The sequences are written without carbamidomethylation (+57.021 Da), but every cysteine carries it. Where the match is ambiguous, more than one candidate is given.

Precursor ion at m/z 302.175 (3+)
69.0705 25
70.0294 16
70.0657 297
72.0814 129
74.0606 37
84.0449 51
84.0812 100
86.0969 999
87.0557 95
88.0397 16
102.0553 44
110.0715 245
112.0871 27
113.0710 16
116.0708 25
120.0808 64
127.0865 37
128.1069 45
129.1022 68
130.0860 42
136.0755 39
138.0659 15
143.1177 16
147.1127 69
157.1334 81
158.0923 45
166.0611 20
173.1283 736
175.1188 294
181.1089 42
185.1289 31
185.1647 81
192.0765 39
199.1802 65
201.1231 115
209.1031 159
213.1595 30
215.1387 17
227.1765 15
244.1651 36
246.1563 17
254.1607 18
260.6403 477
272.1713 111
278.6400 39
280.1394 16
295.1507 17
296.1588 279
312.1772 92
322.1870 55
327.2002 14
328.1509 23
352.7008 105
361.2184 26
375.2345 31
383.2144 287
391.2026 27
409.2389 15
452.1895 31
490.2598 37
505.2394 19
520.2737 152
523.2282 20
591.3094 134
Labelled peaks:
y1+: 175.1188
y2+: 312.1772
y3+: 383.2144
y4+: 520.2737
y4++: 260.6403
y5+: 591.3094
y5++: 296.1588
y6++: 352.7008
y7++: 409.2389
b2+: 201.1231
y1-NH3+: 158.0923
y2-NH3+: 295.1507
a2+: 173.1283
int IA-CO: 157.1334
int AH-CO: 181.1089
int IA: 185.1289
int LI-CO: 199.1802
int AH: 209.1031
int LI: 227.1765
int AHA: 280.1394
int IAH: 322.1870
imm. L/I: 86.0969
imm. H: 110.0715
imm. R-NH3: 112.0871
First choice: SLIAHAHR
Confidence in the match: 99%
Molecular formula: C39H65N15O10
Share of listed intensity explained: 70%
Bonds covered: 7 of 7
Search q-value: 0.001
Species: Mus musculus
Observed mass: 903.503 Da
Cleavage: one end was not made by the enzyme

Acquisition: Sample from Mus musculus. Proteins were proteolysed with trypsin. Acquisition details: instrument Q Exactive Plus, fragmentation HCD.